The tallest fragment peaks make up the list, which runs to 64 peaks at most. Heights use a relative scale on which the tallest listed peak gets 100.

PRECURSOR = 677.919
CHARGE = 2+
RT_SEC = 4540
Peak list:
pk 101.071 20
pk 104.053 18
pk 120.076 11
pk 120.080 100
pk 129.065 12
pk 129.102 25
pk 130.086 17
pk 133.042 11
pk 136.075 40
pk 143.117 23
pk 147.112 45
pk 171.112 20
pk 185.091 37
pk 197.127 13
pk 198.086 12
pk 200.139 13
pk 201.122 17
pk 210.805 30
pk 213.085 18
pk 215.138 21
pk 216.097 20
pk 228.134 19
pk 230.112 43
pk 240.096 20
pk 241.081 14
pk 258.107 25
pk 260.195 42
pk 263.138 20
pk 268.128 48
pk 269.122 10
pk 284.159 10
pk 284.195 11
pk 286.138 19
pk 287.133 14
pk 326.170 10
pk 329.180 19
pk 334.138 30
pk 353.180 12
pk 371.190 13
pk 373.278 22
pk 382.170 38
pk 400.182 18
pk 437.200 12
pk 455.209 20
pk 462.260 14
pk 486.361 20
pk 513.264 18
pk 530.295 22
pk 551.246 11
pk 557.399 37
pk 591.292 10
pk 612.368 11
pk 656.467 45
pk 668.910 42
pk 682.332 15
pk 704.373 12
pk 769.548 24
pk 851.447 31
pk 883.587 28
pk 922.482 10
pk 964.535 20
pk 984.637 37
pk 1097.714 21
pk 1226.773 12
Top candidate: QELTNLVALLLK
Posterior probability: 0.99
Formula: C62H111N15O18
Matched peaks: 147.112 is y1, 260.195 is y2, 373.278 is y3, 486.361 is y4, 557.399 is y5, 656.467 is y6, 769.548 is y7, 883.587 is y8, 984.637 is y9, 1097.714 is y10, 1226.773 is y11, 258.107 is b2, 371.190 is b3, 129.102 is y1-18, 130.086 is y1-17, 240.096 is b2-18, 241.081 is b2-17, 353.180 is b3-18, 455.209 is b4-17, 682.332 is b6-17, 964.535 is b9-18, 101.071 is a1, 230.112 is a2, 668.910 is prec-18^2, 143.117 is int(VA-28), 171.112 is int(VA), 197.127 is int(LT-18), 198.086 is int(TN-18), 200.139 is int(NL-28), 215.138 is int(LT), 216.097 is int(TN), 228.134 is int(NL), 284.195 is int(LVA), 329.180 is int(LTN)

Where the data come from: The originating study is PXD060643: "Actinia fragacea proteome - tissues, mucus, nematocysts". Sample species: Actinia fragacea. Sample details: extract: SDT buffer protein extract, trypsin digest. Enzymatic digestion was performed using trypsin. The instrument used was Q Exactive HF.